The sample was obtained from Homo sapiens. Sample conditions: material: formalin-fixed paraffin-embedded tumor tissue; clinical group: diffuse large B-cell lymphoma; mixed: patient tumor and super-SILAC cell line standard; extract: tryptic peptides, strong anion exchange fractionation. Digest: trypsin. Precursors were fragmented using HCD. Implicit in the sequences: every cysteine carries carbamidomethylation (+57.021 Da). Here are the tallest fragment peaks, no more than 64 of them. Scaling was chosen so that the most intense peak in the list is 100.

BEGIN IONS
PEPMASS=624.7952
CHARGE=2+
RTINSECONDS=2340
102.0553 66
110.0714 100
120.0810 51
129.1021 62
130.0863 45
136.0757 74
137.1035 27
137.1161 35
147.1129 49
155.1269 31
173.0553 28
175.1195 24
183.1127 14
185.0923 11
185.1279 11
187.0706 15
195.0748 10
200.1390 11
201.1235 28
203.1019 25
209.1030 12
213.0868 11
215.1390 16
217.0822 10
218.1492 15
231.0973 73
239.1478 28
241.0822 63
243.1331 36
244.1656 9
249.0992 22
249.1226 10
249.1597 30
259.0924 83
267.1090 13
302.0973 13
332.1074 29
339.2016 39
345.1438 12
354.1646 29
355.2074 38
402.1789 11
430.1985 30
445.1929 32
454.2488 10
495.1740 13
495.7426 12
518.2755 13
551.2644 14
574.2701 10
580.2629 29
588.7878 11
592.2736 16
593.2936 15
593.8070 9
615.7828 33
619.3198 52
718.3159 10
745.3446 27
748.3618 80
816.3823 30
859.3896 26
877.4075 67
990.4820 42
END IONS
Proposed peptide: EELEQ[+0.9840]TYHAK
Estimated probability: 99%
Other possibilities: none found
Modified residues: deamidation on Q5
Theoretical neutral mass: 1247.5670 Da
Bonds covered: 8 of 9
Species: Homo sapiens
Measured neutral mass: 1247.576 Da
Residues whose order the peaks leave open: none
Identified fragments: 147.1129 = y1; 218.1492 = y2; 355.2074 = y3; 518.2755 = y4; 619.3198 = y5; 748.3618 = y6; 877.4075 = y7; 990.4820 = y8; 495.7426 = y8^2; 259.0924 = b2; 129.1021 = y1-H2O; 130.0863 = y1-NH3; 200.1390 = y2-H2O; 201.1235 = y2-NH3; 859.3896 = y7-H2O; 430.1985 = y7-H2O^2; 551.2644 = y9-H2O^2; 241.0822 = b2-H2O; 354.1646 = b3-H2O; 102.0553 = a1; 231.0973 = a2; 615.7828 = precursor-H2O^2; 209.1030 = int. HA; 215.1390 = int. EL-CO; 243.1331 = int. EL; 402.1789 = int. TYH; 110.0714 = imm. H; 136.0757 = imm. Y